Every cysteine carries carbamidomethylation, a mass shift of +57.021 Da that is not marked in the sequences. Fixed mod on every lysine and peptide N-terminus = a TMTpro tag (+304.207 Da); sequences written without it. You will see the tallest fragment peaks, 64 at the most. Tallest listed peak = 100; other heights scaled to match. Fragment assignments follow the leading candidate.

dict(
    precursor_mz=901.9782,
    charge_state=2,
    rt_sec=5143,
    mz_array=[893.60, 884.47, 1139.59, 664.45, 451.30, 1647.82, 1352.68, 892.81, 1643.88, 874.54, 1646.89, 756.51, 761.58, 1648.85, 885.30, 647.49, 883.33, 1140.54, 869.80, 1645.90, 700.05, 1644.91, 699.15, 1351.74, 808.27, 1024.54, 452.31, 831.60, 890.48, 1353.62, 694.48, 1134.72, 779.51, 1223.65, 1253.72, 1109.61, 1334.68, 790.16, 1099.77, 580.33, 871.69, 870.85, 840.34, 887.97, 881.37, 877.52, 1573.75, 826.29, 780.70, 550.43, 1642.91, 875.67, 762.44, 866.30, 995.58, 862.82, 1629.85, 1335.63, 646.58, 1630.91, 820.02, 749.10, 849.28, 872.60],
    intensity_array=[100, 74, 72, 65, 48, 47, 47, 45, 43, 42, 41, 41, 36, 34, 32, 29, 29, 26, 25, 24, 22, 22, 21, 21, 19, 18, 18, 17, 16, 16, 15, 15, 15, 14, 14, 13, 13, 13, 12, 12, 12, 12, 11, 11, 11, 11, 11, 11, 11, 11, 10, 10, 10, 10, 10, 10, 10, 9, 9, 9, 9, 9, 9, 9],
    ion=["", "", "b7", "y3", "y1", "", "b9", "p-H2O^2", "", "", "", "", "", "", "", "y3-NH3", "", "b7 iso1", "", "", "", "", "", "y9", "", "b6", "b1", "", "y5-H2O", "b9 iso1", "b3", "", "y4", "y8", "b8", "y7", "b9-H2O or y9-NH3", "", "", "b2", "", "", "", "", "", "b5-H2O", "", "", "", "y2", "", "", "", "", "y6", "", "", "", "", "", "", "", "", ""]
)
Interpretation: FQNNSEDNVK
Reliability: 0.99
Close rivals: n/a
Monoisotopic mass: 1801.9456 Da
Mass error: -2.1 ppm
Bonds covered: 8 of 9
Protein match: GRIP and coiled-coil domain-containing protein 2 (GCC2, Q8IWJ2)
Protein positions: 172-181
Protein's organism: Homo sapiens

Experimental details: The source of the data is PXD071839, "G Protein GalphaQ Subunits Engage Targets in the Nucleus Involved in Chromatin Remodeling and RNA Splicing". The sample was taken from Homo sapiens. Conditions of this sample: strain: HEK293A; material: cells; extract: streptavidin pulldown of biotinylated proteins; multiplexed conditions: Galphaq(Q209L)-TurboID, Galphaq(wild type)-TurboID, TurboID-CaaX control. Proteins were cut into peptides with trypsin. These are CID spectra acquired on Orbitrap Fusion. MS2 resolution: low (0.5 m/z tolerance).